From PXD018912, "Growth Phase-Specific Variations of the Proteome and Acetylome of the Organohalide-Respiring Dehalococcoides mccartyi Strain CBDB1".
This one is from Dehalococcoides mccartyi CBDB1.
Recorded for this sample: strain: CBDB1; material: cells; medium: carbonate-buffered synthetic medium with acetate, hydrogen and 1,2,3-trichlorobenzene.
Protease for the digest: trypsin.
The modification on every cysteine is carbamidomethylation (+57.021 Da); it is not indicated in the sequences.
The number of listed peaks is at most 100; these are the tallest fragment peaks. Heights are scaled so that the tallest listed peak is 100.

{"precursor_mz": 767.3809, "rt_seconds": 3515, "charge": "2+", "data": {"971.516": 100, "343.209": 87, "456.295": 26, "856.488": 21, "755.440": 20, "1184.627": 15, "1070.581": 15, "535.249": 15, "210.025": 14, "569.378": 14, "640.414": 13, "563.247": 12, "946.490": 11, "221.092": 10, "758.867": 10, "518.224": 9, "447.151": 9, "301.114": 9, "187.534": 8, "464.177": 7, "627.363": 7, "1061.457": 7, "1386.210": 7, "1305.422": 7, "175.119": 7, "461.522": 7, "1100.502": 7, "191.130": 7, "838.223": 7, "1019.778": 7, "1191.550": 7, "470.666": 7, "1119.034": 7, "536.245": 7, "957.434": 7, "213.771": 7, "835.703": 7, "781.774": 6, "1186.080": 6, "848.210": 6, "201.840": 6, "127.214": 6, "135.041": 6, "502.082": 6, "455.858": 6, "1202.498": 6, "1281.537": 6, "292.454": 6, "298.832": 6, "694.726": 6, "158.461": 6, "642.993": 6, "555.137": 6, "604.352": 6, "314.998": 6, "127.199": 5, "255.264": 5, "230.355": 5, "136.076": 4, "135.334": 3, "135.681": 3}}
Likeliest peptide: YGENVDTDAIIPAR, 0.99
Elemental formula: C66H104N18O24
Error: +0.1 ppm
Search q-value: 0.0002
Organism: Dehalococcoides mccartyi
Neutral mass: 1532.747 Da
Peak assignments: immonium Y (136.076), y1 (175.119), b2 (221.092), internal GEN (301.114), y3 (343.209), b4-NH3 (447.151), y4 (456.295), b4 (464.177), a5 (535.249), b5 (563.247), y5 (569.378), y6 (640.414), y7 (755.440), prec-NH3²⁺ (758.867), y8 (856.488), y9 (971.516), y10 (1070.581), y11 (1184.627), b11 (1191.550)